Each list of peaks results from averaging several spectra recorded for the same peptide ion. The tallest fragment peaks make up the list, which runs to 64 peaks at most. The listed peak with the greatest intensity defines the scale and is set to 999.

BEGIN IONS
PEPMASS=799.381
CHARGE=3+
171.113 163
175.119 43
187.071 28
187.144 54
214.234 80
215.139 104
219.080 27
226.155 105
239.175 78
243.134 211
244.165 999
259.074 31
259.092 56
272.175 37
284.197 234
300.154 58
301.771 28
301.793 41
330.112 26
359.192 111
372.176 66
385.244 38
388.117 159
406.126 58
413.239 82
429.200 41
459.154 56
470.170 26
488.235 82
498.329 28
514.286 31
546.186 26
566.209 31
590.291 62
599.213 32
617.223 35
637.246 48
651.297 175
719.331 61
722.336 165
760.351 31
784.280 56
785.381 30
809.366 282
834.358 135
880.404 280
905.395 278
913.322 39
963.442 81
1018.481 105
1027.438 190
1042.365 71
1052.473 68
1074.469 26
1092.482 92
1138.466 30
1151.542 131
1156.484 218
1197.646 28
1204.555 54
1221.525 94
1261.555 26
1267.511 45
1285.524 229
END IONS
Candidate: ADEERVKGLIEEM[Oxidation]ASAYEDPK
Confidence in the match: secure
Elemental formula: C101H162N26O39S
Explained intensity: 68%
Backbone bonds with an ion: 11 of 20
Protein match: Trigger factor (tig, P0A850)
Residues the ladder does not order: A1-D2, E3-I10, P20-K21
Fragment ions: {"171.113": "int. GL", "187.071": "b2", "215.139": "int. IE-CO", "219.080": "int. M[Oxidation]A", "226.155": "y2-H2O", "243.134": "int. IE", "244.165": "y2", "259.092": "int. EE", "284.197": "int. GLI", "359.192": "y3", "372.176": "int. IEE", "388.117": "int. EEM[Oxidation]-H2O", "406.126": "int. EEM[Oxidation]", "413.239": "int. GLIE", "488.235": "y4", "651.297": "y5", "722.336": "y6", "785.381": "b14-H2O++", "809.366": "y7", "880.404": "y8", "963.442": "y9-CH4SO", "1027.438": "y9", "1092.482": "y10-CH4SO", "1138.466": "y10-H2O", "1156.484": "y10", "1221.525": "y11-CH4SO", "1267.511": "y11-H2O", "1285.524": "y11"}

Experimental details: Organism(s): Escherichia coli. Peptide fragmentation: HCD.